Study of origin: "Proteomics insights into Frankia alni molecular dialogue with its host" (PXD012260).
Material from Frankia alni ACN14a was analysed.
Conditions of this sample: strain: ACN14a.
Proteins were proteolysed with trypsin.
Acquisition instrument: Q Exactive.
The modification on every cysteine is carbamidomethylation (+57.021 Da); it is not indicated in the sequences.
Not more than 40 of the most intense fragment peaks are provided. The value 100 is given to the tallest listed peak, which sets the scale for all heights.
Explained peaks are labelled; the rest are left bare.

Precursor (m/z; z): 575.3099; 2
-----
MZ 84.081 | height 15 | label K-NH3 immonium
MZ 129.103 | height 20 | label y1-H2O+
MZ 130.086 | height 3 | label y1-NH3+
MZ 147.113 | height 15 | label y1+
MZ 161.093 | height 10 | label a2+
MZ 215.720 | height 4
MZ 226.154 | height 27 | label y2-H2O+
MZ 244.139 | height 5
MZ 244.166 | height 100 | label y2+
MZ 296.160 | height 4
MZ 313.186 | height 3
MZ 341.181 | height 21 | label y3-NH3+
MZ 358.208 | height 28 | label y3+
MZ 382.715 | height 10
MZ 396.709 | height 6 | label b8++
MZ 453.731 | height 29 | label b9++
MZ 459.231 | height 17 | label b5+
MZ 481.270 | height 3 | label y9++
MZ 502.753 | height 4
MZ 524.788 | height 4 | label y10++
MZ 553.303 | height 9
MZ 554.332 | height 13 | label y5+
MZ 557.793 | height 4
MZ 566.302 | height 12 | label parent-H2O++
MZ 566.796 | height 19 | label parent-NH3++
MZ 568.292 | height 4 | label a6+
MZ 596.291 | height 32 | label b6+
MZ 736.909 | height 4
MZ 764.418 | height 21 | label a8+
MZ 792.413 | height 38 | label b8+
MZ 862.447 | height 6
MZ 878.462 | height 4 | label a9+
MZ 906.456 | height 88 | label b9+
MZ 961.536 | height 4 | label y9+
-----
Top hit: TSGGRHPVNPK (firm, 99%)
Error: +0.2 ppm
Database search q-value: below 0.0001
Source protein: Large ribosomal subunit protein uL2 (rplB, Q0RRR8)
Observed mass: 1148.605 Da
Residues whose order the peaks leave open: G3-R5, P7-V8